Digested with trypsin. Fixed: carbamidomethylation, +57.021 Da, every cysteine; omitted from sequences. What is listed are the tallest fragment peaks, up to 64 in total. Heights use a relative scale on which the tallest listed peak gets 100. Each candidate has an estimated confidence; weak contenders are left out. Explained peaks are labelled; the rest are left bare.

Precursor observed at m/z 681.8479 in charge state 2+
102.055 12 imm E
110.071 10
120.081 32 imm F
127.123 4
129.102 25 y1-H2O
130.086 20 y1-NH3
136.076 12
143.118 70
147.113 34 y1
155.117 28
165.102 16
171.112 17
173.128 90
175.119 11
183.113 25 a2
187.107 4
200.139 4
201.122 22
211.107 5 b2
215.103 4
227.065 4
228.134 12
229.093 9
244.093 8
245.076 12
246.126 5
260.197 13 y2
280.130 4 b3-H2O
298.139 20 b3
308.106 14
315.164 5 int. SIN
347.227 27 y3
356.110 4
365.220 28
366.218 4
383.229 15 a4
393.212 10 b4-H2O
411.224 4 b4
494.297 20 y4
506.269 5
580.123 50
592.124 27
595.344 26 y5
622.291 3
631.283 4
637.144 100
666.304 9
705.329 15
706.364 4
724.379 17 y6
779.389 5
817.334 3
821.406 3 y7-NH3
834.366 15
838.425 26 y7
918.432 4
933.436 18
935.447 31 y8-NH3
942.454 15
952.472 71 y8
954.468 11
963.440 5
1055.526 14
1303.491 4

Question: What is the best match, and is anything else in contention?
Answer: {"(pyro)-QVSINNETFSLK": "99%"}